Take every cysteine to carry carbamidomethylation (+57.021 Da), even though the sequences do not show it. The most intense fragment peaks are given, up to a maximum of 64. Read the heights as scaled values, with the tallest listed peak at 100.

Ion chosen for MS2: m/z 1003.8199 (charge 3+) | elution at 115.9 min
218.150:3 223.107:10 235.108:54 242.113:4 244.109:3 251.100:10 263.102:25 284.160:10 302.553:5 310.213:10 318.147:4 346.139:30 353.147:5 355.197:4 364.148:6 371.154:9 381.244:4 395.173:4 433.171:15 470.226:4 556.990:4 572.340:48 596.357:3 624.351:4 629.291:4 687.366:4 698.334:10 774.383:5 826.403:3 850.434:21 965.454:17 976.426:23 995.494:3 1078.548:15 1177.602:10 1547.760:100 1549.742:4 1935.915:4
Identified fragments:
- y2, 218.15
- y5, 572.34
- y6, 687.37
- y7, 850.43
- y8, 965.45
- y9, 1078.55
- y10, 1177.60
- y14, 1547.76
- y14 2+, 774.38
- y18, 1935.92
- b2, 263.10
- b3, 364.15
- b3-H2O, 346.14
- b4-H2O, 433.17
- b6-H2O, 629.29
- a2, 235.11
- internal-PGS, 242.11
- internal-GW, 244.11
- internal-SPV, 284.16
- internal-PVI, 310.21
- internal-PEK, 355.20
- internal-PGSE, 371.15
- internal-DPEK, 470.23
- internal-PVIAGW, 624.35
Top hit: DFTSPVIAGWSDSVPGSEVLDYDPEKAK
Assignment confidence: 90%
Modifications: none; Monoisotopic mass: 3008.4291 Da; Neutral mass: 3008.438 Da; Order taken from the database: D1-F2, S4-W10, S11-V14, P15-E18, P24-K26, A27-K28

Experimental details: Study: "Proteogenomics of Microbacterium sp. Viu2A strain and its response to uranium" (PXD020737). The sample comes from Microbacterium sp. The proteins underwent trypsin digestion. MS instrument: Q Exactive HF.